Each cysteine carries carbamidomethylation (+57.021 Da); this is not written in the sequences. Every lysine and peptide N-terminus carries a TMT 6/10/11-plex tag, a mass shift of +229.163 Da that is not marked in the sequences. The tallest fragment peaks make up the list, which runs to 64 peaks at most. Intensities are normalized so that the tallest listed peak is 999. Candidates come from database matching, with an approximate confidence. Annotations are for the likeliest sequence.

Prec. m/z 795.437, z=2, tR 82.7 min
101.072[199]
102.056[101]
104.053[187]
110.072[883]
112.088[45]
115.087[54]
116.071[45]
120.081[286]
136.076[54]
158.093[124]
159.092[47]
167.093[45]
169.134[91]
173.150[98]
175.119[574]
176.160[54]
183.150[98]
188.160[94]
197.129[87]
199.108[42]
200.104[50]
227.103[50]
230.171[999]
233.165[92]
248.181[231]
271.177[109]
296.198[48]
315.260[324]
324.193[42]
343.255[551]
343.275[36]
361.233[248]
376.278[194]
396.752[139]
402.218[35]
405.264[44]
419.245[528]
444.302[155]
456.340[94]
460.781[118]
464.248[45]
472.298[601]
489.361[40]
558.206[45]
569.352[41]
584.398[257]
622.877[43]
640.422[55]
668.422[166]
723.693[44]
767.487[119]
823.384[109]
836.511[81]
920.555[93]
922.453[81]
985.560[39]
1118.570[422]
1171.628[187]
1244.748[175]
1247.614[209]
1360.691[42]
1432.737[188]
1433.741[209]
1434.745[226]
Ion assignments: y1 +R 175.119 | y3 +ML 419.245 | y7 823.384 | y8 +V 922.453 | y10 +PV 1118.570 | y11 +E 1247.614 | b1 +L 343.255 | b2 +E 472.298 | b3 +P 569.352 | b4 +V 668.422 | b5 +V 767.487 | b7 +SM 985.560 | b9 +AD 1171.628 | y1-NH3 158.093 | y2-NH3 271.177 | y3-NH3 402.218 | b6-H2O 836.511 | a1 315.260 | a2 444.302 | a4 640.422 | int. PV-CO 169.134 | int. PV 197.129 | int. EP-CO 199.108 | int. EP 227.103 | int. PVV 296.198 | imm(E) 102.056 | imm(M) 104.053 | imm(R-NH3) 112.088 | cleaved tag 230.171
Proposed peptides:
- LEPVVSMADMLR (firm)
Mods: only the fixed ones
Formula: C66[13C]4H121N16[15N]O20S2
Intensity explained: 57%
Bonds covered: 8 of 11
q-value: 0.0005
Peptide ends: one end was not made by the enzyme
Residues the ladder does not order: S6-M7, A8-D9, M10-L11

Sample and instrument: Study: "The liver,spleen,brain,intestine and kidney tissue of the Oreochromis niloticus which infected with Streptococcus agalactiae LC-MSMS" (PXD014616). Sample source (organism): Oreochromis niloticus niloticus. Sample details: fraction: 5. The digest was prepared with trypsin. MS/MS on Q Exactive, fragmentation by HCD.